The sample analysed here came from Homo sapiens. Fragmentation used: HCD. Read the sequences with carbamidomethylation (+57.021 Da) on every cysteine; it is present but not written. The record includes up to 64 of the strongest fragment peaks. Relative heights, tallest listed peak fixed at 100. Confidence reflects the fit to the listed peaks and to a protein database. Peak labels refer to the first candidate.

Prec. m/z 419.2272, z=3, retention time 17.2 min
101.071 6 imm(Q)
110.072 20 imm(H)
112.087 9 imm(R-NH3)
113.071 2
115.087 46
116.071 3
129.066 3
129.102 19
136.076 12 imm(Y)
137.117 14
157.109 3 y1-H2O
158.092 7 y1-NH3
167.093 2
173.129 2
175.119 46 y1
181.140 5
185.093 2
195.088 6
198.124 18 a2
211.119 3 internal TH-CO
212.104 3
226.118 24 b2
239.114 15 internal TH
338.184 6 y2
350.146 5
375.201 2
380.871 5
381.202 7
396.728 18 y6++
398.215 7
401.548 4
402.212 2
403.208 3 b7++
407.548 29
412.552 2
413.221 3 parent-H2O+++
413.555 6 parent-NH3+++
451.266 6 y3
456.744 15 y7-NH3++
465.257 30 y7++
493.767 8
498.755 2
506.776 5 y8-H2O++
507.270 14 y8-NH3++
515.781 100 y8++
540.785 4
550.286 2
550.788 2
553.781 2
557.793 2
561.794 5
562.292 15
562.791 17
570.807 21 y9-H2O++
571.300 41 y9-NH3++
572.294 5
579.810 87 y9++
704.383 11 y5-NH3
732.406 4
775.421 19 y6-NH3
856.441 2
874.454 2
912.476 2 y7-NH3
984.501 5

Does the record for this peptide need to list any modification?
None to report.

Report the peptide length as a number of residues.
10 residues in total.

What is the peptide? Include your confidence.
#1 PQTHANRIYR, 0.99

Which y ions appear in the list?
y1, y2, y3, y6, y7, y8 and y9.

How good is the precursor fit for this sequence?
With a calculated m/z of 419.2267, the error comes to +1.3 ppm.

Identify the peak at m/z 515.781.
The signal at m/z 515.781 corresponds to y8++, namely the last 8 residues (THANRIYR), charge 2+.

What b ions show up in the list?
b2 and b7.